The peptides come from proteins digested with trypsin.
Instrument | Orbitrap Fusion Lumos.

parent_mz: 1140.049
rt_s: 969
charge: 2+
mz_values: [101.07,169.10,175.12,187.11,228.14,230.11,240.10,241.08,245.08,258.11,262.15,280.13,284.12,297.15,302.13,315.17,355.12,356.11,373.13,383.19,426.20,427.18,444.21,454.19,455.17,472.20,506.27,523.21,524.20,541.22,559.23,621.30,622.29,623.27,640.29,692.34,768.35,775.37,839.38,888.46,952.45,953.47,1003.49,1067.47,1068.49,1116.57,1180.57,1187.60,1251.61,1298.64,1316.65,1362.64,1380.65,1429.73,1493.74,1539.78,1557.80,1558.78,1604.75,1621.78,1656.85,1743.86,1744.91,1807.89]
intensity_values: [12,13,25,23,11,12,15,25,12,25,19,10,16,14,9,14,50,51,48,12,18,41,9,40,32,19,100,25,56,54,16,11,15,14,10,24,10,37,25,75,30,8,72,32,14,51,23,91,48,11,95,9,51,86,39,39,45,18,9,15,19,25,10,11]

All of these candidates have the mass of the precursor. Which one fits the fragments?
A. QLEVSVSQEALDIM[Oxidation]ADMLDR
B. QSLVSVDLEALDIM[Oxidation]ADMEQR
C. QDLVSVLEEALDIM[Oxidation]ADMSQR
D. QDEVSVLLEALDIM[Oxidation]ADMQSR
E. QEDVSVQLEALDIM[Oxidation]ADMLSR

E, QEDVSVQLEALDIM[Oxidation]ADMLSR. Counting the matched b and y ions gives 1 for A, 1 for B, 1 for C, 7 for D and 18 for E.

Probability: 99%
Peaks accounted for: y1 175.12; y2 262.15; y4 506.27; y5 621.30; y6 692.34; y7 839.38; y8 952.45; y9 1067.47; y10 1180.57; y11 1251.61; y12 1380.65; y13 1493.74; y14 1621.78; y16 1807.89; b2 258.11; b3 373.13; b4 472.20; b5 559.23; y7-CH4SO 775.37; y8-CH4SO 888.46; y9-CH4SO 1003.49; y10-CH4SO 1116.57; y11-CH4SO 1187.60; y12-CH4SO 1316.65; y12-H2O 1362.64; y13-CH4SO 1429.73; y14-CH4SO 1557.80; y14-NH3 1604.75; y15-CH4SO 1656.85; b2-H2O 240.10; b2-NH3 241.08; b3-H2O 355.12; b3-NH3 356.11; b4-H2O 454.19; b4-NH3 455.17; b5-H2O 541.22; b6-H2O 640.29; b7-H2O 768.35; a1 101.07; a2 230.11; a4 444.21; internal VS-H2O 169.10; internal VS 187.11; internal VQ 228.14; internal ED 245.08; internal DVS-H2O 284.12; internal SVQ-H2O 297.15; internal DVS 302.13; internal SVQ 315.17